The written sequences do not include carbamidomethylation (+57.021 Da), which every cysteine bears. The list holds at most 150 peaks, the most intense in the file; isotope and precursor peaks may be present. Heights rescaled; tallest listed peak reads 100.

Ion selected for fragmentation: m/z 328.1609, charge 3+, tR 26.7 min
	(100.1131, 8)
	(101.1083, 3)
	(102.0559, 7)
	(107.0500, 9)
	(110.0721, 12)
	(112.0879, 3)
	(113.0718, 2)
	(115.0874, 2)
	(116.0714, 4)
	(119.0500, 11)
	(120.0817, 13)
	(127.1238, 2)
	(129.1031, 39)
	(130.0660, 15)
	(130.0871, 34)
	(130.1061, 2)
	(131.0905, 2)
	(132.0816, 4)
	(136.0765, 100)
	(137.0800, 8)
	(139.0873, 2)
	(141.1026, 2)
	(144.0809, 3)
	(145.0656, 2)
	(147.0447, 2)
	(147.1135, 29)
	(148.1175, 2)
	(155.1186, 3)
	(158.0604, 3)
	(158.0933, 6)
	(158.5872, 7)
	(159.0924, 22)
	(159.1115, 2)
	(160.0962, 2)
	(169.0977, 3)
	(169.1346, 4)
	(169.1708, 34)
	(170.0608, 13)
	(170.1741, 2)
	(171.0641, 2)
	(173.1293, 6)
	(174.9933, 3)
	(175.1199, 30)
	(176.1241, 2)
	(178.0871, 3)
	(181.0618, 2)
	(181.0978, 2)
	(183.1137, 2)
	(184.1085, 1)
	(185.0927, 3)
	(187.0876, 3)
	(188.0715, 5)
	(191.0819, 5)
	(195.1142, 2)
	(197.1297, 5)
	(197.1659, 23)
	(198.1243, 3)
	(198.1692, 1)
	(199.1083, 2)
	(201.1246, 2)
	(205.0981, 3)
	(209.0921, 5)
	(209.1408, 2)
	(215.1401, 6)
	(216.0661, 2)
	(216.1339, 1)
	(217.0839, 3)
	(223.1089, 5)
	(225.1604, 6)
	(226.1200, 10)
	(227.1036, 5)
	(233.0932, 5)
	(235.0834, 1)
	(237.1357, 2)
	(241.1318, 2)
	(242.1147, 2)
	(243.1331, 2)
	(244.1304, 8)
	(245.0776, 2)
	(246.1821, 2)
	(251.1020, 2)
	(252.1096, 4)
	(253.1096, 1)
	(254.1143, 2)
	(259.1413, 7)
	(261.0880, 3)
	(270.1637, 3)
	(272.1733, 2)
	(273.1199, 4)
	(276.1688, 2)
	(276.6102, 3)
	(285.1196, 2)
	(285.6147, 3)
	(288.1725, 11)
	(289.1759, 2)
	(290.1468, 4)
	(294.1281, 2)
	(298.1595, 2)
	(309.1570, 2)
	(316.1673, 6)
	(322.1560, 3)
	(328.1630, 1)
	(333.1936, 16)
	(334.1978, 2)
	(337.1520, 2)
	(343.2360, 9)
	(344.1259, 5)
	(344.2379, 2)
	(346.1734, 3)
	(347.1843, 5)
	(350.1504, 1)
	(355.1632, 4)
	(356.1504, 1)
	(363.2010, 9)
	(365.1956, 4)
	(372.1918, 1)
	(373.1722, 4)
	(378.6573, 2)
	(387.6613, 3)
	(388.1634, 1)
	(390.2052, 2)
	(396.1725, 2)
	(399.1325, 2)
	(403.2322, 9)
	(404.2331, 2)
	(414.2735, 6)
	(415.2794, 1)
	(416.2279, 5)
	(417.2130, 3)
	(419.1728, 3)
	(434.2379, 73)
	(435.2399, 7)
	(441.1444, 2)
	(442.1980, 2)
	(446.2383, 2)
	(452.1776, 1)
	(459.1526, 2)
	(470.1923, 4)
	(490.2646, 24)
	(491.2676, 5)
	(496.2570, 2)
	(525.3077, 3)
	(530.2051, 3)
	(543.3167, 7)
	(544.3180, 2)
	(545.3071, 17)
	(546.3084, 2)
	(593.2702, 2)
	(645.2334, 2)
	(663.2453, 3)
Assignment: KDENYWK
P(correct): 98%
Mods: none
Chemical formula: C45H63N11O14
Theoretical neutral mass: 981.4556 Da
Mass error: +5.4 ppm
Intensity explained: 36%
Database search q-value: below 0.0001
Source protein: ADP/ATP translocase (PET9, Q5A516)
Location: 102-108
Taxon: Candida albicans
Residues the ladder does not order: K1-D2
Peak identities:
* 101.1083 = a(1)
* 102.0559 = immonium E
* 129.1031 = y(1)-H2O
* 130.0871 = y(1)-NH3
* 130.1061 = y(1)-H2O M+1
* 131.0905 = y(1)-NH3 M+1
* 136.0765 = immonium Y
* 137.0800 = immonium Y M+1
* 147.1135 = y(1)
* 148.1175 = y(1) M+1
* 158.5872 = y(2)-NH3++
* 159.0924 = immonium W
* 160.0962 = immonium W M+1
* 178.0871 = b(3)-H2O++
* 187.0876 = b(3)++
* 216.1339 = a(2)
* 226.1200 = b(2)-H2O
* 227.1036 = b(2)-NH3
* 244.1304 = b(2)
* 316.1673 = y(2)-NH3
* 322.1560 = precursor-H2O+++
* 328.1630 = precursor+++
* 333.1936 = y(2)
* 334.1978 = y(2) M+1
* 355.1632 = b(3)-H2O
* 356.1504 = b(3)-NH3
* 373.1722 = b(3)
* 419.1728 = y(6)-NH3++
* 470.1923 = b(4)-NH3
* 496.2570 = y(3)
* 593.2702 = y(4)-NH3

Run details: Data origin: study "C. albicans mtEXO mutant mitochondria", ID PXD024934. The sample derives from Candida albicans. Enzymatic digestion was performed using trypsin. Acquisition details: instrument LTQ Orbitrap Elite, fragmentation HCD.